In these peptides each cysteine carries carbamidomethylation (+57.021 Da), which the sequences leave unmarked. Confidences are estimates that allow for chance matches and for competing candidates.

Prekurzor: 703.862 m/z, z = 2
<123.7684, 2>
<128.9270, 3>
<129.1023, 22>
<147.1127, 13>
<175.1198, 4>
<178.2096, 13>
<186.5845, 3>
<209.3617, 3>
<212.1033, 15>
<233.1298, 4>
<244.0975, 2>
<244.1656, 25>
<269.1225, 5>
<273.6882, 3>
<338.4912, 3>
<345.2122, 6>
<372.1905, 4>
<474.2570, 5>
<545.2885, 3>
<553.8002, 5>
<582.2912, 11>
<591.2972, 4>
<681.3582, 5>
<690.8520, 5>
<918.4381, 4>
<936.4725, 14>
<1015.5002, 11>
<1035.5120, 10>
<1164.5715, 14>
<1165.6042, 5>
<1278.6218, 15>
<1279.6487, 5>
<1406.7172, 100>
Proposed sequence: KNEVSDFIETPK (0.99)
Calculated mass: 1405.7089 Da; Intensity explained: 66%; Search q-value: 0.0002; Protein: G patch domain-containing protein 1 homolog (LOC113494288, A0A7E5VJJ0)
Assigned peaks:
y1-H2O+: 129.1023
y1+: 147.1127
y2+: 244.1656
y3+: 345.2122
b3+: 372.1905
y4+: 474.2570
b10++: 582.2912
y8+: 936.4725
y10+: 1164.5715
y11+: 1278.6218
parent+: 1406.7172

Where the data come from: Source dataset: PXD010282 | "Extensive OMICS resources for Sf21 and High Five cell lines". The study covers Spodoptera frugiperda and Trichoplusia ni. Proteogenomic resource study building genome assemblies and gene predictions for the insect cell lines Sf21 (Spodoptera frugiperda) and High Five (Trichoplusia ni). Deep proteomes of each cell line were acquired to validate predicted genes; there is no experimental treatment. Experimental condition: strain: High Five; material: cells; extract: tryptic peptides, high pH reversed-phase prefractionated; method: MaxQuant Andromeda peak list, HCD FTMS. The peptides result from digestion with trypsin. Fragment m/z values are singly charged equivalents where a charge could be assigned, and as recorded otherwise.